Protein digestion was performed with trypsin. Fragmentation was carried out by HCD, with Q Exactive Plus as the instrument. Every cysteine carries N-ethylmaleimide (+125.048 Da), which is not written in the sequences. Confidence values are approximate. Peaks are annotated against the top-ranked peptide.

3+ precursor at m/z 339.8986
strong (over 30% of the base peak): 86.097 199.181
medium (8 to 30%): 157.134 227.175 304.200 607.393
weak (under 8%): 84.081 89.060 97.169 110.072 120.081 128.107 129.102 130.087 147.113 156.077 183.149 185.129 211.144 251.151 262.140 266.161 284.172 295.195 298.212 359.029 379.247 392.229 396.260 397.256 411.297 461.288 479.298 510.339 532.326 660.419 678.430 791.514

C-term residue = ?
That is lysine (K).

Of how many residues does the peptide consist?
9 residues in total.

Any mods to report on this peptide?
No modification to report.

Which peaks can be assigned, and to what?
147.11 is y1, 284.17 is y2, 397.26 is y3, 510.34 is y4, 607.39 is y5, 304.20 is y5^2+, 678.43 is y6, 791.51 is y7, 396.26 is y7^2+, 227.18 is b2, 411.30 is b4, 129.10 is y1-H2O, 130.09 is y1-NH3, 266.16 is y2-H2O, 379.25 is y3-H2O, 199.18 is a2, 157.13 is LA-CO internal, 183.15 is PL-CO internal, 185.13 is LA internal, 211.14 is PL internal, 251.15 is LH internal, 298.21 is LLA internal, 461.29 is PLLH internal, 84.08 is Imm-K-NH3, 86.10 is Imm-L/I, 110.07 is Imm-H

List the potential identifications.
  LLLAPLLHK 0.99

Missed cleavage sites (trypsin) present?
Zero missed sites.

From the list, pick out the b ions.
b2 and b4.

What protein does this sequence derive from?
Ubiquitin carboxyl-terminal hydrolase puf (puf, Q9VC56), residues 1811 to 1819.